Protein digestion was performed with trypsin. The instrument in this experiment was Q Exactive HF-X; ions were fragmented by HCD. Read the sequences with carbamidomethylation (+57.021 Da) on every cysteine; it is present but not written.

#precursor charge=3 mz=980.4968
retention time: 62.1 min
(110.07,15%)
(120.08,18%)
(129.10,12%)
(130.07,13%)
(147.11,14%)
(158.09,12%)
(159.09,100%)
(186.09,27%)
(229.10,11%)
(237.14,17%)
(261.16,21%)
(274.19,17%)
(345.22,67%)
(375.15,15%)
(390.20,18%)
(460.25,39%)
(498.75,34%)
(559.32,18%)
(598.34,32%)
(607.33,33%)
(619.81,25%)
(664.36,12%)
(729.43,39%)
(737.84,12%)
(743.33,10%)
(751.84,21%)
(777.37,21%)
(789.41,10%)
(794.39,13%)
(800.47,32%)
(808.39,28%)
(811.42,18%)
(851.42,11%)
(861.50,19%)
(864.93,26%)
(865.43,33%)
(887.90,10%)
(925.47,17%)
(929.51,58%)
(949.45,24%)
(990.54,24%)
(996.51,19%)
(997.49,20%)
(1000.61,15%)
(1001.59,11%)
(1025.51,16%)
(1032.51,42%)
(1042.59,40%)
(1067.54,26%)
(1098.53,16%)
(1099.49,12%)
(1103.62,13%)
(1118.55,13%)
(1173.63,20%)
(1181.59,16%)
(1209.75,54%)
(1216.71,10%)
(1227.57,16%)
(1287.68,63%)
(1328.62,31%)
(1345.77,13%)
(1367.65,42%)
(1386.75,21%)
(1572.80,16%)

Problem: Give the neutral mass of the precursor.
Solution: 2938.469 Da, from (m/z − 1.00728) × 3.

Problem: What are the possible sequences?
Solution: HVEAGIGFNAANGEWVNMIEAGIVDPTK - 99%

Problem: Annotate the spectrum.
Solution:
| m/z | ion |
|---|---|
| 110.07 | imm. H |
| 120.08 | imm. F |
| 129.10 | y1-H2O |
| 147.11 | y1 |
| 158.09 | int. NA-CO |
| 159.09 | imm. W |
| 186.09 | int. NA |
| 237.14 | b2 |
| 345.22 | y3 |
| 460.25 | y4 |
| 498.75 | b10++ |
| 607.33 | b6 |
| 619.81 | b13++ |
| 664.36 | b7 |
| 729.43 | y7 |
| 777.37 | b15++ |
| 800.47 | y8 |
| 811.42 | b8 |
| 925.47 | b9 |
| 929.51 | y9 |
| 949.45 | b18++ |
| 996.51 | b10 |
| 997.49 | b19-NH3++ |
| 1042.59 | y10 |
| 1067.54 | b11 |
| 1173.63 | y11 |
| 1181.59 | b12 |
| 1287.68 | y12 |
| 1367.65 | b14 |
| 1386.75 | y13 |
Likely also present: INNCIELIEPSIEFLR (2+), giving y7 861.50, y8 990.54, y9 1103.62, y10 1216.71